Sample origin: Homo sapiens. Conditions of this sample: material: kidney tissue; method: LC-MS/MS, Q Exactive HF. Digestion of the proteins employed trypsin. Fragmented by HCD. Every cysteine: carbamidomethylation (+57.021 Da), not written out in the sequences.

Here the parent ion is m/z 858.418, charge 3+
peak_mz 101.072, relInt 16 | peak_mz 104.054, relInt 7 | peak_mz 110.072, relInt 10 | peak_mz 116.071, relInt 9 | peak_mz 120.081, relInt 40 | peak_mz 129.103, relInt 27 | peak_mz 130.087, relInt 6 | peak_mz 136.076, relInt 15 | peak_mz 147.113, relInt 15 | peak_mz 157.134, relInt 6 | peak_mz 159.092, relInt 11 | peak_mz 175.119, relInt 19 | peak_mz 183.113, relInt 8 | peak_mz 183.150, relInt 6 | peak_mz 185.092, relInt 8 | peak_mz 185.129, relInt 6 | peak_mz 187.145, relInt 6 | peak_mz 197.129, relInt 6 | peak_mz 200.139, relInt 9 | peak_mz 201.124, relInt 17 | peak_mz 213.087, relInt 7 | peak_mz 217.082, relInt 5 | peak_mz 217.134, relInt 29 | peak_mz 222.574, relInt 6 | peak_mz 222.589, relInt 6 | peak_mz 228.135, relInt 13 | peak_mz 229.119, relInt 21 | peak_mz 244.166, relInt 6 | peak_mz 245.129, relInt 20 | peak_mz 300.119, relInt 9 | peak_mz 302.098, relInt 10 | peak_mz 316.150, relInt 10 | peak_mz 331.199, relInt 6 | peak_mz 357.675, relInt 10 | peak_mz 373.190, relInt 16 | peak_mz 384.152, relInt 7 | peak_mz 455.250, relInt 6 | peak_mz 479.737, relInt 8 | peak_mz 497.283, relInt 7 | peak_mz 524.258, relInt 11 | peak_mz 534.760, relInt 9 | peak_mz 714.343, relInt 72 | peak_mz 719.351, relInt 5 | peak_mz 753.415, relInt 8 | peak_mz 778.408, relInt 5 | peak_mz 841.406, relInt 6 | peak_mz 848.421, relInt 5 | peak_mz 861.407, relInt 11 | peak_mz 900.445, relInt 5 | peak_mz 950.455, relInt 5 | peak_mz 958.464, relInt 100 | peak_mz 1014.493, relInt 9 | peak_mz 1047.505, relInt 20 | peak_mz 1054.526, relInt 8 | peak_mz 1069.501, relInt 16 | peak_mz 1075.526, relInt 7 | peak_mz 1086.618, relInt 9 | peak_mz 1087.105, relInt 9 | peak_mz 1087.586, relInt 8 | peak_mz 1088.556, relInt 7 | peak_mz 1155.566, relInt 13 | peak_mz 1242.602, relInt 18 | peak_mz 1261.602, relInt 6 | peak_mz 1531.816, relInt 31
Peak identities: 101.072: immonium Q, 120.081: immonium F, 129.103: y1-H2O, 130.087: y1-NH3, 147.113: y1, 185.092: internal SP, 200.139: internal LN-CO, 201.124: a2, 213.087: internal PD, 217.134: internal PF-CO, 228.135: internal LN, 229.119: b2, 244.166: y2, 245.129: internal PF, 300.119: internal DSP, 316.150: b3, 331.199: y3, 357.675: y7²⁺, 373.190: internal PFQ, 384.152: internal PGND, 479.737: y9²⁺, 534.760: y10-H2O²⁺, 714.343: y7, 861.407: y8, 900.445: b8, 958.464: y9, 1014.493: y18-NH3²⁺, 1069.501: y10-NH3, 1242.602: b11
Candidates, best first:
#1 LDSPDPFKLNDPFQPFPGNDSPK via the M+1 peak | 90%
Molecular formula: C118H170N28O37
Theoretical neutral mass: 2571.2282 Da
Explained intensity: 63%
Backbone bonds with an ion: 10 of 22
Protein match: Epidermal growth factor receptor substrate 15 (EPS15, P42566)
Location: 794-816
Residues whose order the peaks leave open: L1-D2, P4-K8, L9-D11, P12-Q14, P17-D20